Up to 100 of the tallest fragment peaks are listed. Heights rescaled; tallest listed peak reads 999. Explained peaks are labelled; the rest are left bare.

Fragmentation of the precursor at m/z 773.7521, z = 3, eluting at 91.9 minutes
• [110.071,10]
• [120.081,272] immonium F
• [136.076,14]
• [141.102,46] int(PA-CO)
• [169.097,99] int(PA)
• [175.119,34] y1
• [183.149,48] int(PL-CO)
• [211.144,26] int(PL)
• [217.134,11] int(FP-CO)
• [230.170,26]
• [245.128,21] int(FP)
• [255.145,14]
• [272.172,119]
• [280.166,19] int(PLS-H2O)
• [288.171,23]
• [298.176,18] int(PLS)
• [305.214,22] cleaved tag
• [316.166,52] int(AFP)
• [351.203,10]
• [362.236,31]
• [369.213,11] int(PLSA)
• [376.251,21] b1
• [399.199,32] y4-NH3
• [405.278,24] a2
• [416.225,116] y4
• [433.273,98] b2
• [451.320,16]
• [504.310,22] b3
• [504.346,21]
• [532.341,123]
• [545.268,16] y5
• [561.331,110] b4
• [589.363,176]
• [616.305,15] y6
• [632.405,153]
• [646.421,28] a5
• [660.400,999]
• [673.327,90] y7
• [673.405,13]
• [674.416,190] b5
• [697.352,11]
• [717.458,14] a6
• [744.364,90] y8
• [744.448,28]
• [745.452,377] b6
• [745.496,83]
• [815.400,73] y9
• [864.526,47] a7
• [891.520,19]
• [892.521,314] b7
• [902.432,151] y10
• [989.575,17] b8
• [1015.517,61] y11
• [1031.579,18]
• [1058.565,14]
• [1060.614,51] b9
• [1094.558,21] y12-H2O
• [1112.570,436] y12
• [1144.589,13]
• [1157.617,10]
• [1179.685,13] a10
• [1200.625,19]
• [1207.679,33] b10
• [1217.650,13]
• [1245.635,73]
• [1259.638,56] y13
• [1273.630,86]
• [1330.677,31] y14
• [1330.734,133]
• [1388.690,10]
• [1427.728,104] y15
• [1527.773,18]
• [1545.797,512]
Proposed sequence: (+304.21)-AGAGLAFPAFPLSAAGAEPGSR (prob. 0.99)
Modifications: a TMTpro tag on the N-terminus | Elemental formula: C99[13C]7H164N26[15N]2O30 | Precursor error: +0.0 ppm | Backbone bonds with an ion: 19 of 21 | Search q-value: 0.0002 | Residues the ladder does not order: P19-S21

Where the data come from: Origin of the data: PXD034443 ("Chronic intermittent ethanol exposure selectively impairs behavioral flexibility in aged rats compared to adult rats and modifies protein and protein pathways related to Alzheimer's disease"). The sample originates from Rattus norvegicus. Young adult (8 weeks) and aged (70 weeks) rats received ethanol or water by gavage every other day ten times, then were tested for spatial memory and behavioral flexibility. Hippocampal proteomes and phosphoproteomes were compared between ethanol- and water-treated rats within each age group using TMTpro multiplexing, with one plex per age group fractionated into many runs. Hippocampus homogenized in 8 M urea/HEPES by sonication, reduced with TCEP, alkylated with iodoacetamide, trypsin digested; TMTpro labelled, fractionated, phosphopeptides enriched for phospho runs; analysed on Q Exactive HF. Sample details: material: hippocampus; time: young adult (8 weeks old at start); tmt mix: ethanol gavage and water gavage rats; fraction: 14. Proteins were subjected to digestion with trypsin. Spectra from Q Exactive HF.